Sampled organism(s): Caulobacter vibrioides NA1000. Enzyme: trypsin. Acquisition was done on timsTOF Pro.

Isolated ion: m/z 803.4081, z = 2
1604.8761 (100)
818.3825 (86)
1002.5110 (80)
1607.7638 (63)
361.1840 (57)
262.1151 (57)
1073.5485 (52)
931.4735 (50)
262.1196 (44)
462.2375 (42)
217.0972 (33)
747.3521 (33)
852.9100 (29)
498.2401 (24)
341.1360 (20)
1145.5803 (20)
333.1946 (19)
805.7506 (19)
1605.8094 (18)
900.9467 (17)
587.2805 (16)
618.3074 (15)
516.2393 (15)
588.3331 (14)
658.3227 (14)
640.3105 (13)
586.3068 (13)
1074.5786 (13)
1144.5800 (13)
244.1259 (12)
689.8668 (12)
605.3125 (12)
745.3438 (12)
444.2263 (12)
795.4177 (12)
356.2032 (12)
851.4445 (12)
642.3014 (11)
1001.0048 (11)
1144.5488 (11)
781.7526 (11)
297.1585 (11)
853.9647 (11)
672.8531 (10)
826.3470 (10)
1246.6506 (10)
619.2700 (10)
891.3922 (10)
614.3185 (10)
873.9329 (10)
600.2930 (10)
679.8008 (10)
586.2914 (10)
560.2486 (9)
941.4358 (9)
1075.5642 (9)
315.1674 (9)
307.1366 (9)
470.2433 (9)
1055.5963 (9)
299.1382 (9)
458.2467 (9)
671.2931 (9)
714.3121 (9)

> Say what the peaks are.
mz,ion
618.3074,y5
747.3521,y6
818.3825,y7
931.4735,y8
1002.5110,y9
1073.5485,y10
1144.5800,y11
672.8531,y13++
262.1196,b2
361.1840,b3
462.2375,b4
600.2930,y5-H2O
614.3185,y12-H2O++
444.2263,b4-H2O
516.2393,b5-NH3
586.2914,b6-H2O
587.2805,b6-NH3
658.3227,b7-NH3
333.1946,a3
1605.8094,precursor
297.1585,internal NVT-H2O
315.1674,internal NVT

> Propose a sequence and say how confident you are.
FNVTAAALAEENDLK - confident, 99%

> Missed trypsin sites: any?
No site was missed.

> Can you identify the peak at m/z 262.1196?
What appears at m/z 262.1196 is b2, namely the first 2 residues (FN), charge 1+.

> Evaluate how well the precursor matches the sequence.
The calculated m/z is 803.4096, so the error is -1.8 ppm.